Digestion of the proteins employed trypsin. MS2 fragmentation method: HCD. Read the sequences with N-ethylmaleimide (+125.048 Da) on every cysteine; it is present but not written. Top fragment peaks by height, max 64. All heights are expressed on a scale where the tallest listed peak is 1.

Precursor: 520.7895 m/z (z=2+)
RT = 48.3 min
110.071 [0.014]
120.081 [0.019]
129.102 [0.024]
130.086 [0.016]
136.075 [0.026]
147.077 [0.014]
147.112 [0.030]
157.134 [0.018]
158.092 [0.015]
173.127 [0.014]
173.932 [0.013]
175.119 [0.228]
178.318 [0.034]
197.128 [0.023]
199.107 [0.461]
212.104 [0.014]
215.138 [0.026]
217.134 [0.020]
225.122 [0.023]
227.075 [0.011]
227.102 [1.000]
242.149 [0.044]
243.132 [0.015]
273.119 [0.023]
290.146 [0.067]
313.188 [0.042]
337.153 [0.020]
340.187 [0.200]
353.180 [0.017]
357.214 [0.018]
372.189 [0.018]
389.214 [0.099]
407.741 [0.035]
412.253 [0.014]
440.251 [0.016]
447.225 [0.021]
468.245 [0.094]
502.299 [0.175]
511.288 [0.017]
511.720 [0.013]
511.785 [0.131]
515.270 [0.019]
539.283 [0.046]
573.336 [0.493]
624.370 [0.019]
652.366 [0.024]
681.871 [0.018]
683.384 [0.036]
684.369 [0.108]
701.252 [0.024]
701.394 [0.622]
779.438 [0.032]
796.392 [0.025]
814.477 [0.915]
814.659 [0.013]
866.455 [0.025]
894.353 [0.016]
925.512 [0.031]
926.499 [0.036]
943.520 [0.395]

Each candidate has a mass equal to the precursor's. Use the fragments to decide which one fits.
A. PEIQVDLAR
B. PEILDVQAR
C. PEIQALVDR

Answer: C
Totals of matched b and y ions: 10 for A, 8 for B and 15 for C.

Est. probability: 99%
Ions assigned: 175.119 y1; 290.146 y2; 389.214 y3; 502.299 y4; 573.336 y5; 701.394 y6; 814.477 y7; 407.741 y7 2+; 943.520 y8; 227.102 b2; 340.187 b3; 468.245 b4; 539.283 b5; 652.366 b6; 866.455 b8; 158.092 y1-NH3; 273.119 y2-NH3; 372.189 y3-NH3; 683.384 y6-H2O; 684.369 y6-NH3; 925.512 y8-H2O; 926.499 y8-NH3; 199.107 a2; 440.251 a4; 511.288 a5; 624.370 a6; 511.785 precursor-H2O 2+; 215.138 int(EI-CO); 225.122 int(EI-H2O); 242.149 int(IQ); 243.132 int(EI); 313.188 int(IQA); 412.253 int(QALV)